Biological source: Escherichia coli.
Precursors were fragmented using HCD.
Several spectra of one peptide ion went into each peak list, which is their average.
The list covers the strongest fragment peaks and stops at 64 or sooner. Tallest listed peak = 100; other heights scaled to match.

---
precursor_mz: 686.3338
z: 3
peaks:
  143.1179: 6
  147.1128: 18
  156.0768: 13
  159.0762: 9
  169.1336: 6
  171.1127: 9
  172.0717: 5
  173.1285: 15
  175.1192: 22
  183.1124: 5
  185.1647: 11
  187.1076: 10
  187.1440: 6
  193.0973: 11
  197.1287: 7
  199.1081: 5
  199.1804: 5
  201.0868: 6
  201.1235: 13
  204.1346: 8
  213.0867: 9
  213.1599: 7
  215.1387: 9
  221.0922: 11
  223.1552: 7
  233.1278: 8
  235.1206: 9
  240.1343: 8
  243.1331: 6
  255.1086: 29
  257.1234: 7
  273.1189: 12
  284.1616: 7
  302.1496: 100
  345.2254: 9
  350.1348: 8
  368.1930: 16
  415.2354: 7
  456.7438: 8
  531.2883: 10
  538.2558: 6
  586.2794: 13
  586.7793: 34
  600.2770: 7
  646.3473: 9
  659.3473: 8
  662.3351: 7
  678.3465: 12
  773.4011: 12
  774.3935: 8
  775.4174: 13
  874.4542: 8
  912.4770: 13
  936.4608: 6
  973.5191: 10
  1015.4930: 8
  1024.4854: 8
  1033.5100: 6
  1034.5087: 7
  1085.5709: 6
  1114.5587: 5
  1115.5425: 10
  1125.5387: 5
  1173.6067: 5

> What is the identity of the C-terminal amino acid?
R = arginine.

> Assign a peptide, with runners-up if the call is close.
SANGELHLMAPYNQADAVR - very high

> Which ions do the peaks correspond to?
[(159.0762, "b2"), (175.1192, "y1"), (255.1086, "b3-H2O"), (273.1189, "b3"), (345.2254, "y3"), (531.2883, "y5"), (659.3473, "y6"), (773.4011, "y7"), (774.3935, "y7 isotope"), (936.4608, "y8"), (1015.4930, "y9-H2O"), (1024.4854, "b10"), (1033.5100, "y9"), (1034.5087, "y9 isotope")]

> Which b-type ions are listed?
b2, b3 and b10.

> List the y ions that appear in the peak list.
y1, y3, y5, y6, y7, y8 and y9.